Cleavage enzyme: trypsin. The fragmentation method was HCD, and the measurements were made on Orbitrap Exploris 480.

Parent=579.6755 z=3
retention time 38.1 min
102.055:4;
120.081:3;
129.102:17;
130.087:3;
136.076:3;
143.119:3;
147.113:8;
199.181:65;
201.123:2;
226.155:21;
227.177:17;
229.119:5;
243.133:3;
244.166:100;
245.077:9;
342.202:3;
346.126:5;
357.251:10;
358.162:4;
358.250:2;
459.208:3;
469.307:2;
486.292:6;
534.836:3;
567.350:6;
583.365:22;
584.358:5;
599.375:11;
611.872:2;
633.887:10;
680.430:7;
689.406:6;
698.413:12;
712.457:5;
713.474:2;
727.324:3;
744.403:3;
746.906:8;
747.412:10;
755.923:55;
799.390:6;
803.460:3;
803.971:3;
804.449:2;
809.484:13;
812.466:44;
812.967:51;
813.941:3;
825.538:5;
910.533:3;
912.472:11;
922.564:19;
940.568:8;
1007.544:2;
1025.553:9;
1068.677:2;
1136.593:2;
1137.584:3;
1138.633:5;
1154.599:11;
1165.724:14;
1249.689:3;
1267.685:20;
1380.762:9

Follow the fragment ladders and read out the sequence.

The neutral mass calculated from the precursor m/z 579.6755 and charge 3+ is 1736.005 Da.

Reading the y ions from the C-terminus, with water plus a proton (19.018) as the start:
y1 147.113: +128.095 = K
y2 244.166: +97.053 = P
y3 357.251: +113.085 = L/I
y4 486.292: +129.041 = E
y5 599.375: +113.083 = L/I
y6 712.457: +113.082 = L/I
y7 825.538: +113.081 = L/I
y8 940.568: +115.030 = D
y9 1068.677: +128.109 = K
y10 1165.724: +97.047 = P
From the final y ion to the full peptide (MH+): 571.29 = unidentified residues

b ions: N-terminus first, starting mass one proton (1.007):
b2 227.177: +226.170 = maybe L/I + L/I
b3 342.202: +115.025 = D
b? 912.472: +570.270 = unidentified residues
b? 1025.553: +113.081 = L/I
b? 1138.633: +113.080 = L/I
b? 1380.762: +242.129 = a gap that may be E + L/I, or K + N (this step gives no order)
Delta mass, final b ion to full peptide (MH+ minus water): 338.24 = unidentified residues

Given the precursor mass, the b ion at 342.202 and the y ion at 1165.724 break bonds that are 230.09 apart: a gap that may be E + T, or M + V (this step gives no order)

Partial sequence: (226.170 Da)D(230.09 Da)PKDLLLELPK. Mass does not tell L from I, so L stands for either.

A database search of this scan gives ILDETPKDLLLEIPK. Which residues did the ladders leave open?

IL accounts for the 226.170 gap (calc. 226.168).
ET accounts for the 230.09 gap (calc. 230.090).
Whole peptide: calculated 1735.997 Da, measured 1736.005.

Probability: 99%
Labelled peaks: 244.166 y2; 199.181 a2; 755.923 y13(2+); 812.967 y14(2+) isotope; 812.466 y14(2+); 583.365 y10(2+); 226.155 y2-H2O; 922.564 y8-H2O; 227.177 b2; 129.102 y1-H2O; 1165.724 y10; 698.413 y12(2+); 912.472 b8; 599.375 y5; 633.887 y11(2+); 747.412 y13-H2O(2+) isotope; 357.251 y3; 1380.762 b12; 1025.553 b9; 245.077 int DE; 147.113 y1; 746.906 y13-H2O(2+); 940.568 y8; 680.430 int PKDLLL; 486.292 y4; 567.350 int PKDLL; 689.406 y12-H2O(2+); 346.126 int DET; 825.538 y7; 229.119 int LD; 1138.633 b10; 712.457 y6; 358.162 int LDE; 102.055 imm E; 342.202 b3; 459.208 int LDET; 803.460 y14-H2O(2+); 130.087 y1-NH3; 534.836 y9(2+); 243.133 int LE; 201.123 int LD-CO; 1007.544 b9-H2O; 1068.677 y9